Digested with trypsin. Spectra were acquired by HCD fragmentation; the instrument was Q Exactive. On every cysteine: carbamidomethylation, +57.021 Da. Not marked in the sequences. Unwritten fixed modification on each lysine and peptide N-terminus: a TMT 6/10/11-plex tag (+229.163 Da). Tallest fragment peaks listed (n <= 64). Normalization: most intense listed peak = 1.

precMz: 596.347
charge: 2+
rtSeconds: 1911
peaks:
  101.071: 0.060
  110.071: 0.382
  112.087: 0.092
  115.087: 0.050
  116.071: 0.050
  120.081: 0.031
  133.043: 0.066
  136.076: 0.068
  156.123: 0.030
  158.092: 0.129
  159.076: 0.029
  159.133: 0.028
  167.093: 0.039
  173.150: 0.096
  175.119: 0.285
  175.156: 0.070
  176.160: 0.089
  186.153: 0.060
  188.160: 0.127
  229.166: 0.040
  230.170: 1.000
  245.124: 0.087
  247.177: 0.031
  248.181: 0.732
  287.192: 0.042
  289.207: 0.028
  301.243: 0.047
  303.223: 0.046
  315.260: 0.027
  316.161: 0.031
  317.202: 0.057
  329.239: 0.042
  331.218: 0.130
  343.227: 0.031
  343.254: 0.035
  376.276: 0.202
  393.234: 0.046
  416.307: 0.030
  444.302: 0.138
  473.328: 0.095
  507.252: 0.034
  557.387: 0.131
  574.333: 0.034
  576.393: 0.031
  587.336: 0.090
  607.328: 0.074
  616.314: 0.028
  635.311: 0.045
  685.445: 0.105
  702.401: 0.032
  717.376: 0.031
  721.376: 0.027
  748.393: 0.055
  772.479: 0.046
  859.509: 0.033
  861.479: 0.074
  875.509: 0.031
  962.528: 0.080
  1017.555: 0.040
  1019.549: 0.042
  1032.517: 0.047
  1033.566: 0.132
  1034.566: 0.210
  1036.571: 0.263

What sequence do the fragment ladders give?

Since the precursor at m/z 596.347 has charge 2+, its neutral mass is 1190.679 Da.

The y series goes from the C-terminus, and its starting value is water plus a proton (19.018):
y1 175.119: +156.101 = R
y(n) 507.252: +332.133 = a gap, left open
y(n) 635.311: +128.059 = Q
y(n) 748.393: +113.082 = L/I
y(n) 861.479: +113.086 = L/I
From the final y ion to the whole peptide (MH+): 330.21 = T with the terminal +229.16

b series read N-terminus first; origin at a proton (1.007):
b1 331.218: +330.211 = T with the terminal +229.16
b2 444.302: +113.084 = L/I
b3 557.387: +113.085 = L/I
b4 685.445: +128.058 = Q
b5 772.479: +87.034 = S
b6 859.509: +87.030 = S
End of the b ladder to MH+ - H2O: 314.17 = a gap, left open

Given the precursor mass, the b ion at 859.509 and the y ion at 175.119 break bonds that are 158.07 apart: a gap, perhaps A + S, or G + T

What the steps support is TLLQSS<158.07>R; they leave the rest open. Leu and Ile weigh the same, so both are written L.

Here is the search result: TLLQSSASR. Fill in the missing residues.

158.07 = AS (calculated 158.069)
Its calculated mass is 1190.682 Da, and the precursor gives 1190.679.

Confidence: confident, 99%
Explained peaks: Q immonium (101.071), R-NH3 immonium (112.087), y1-NH3+ (158.092), y1+ (175.119), whole tag (230.170), y2-NH3+ (245.124), a1+ (303.223), y3-NH3+ (316.161), b1+ (331.218), a2+ (416.307), b2+ (444.302), y5+ (507.252), b3+ (557.387), y6+ (635.311), b4+ (685.445), y7+ (748.393), b5+ (772.479), b6+ (859.509), y8+ (861.479)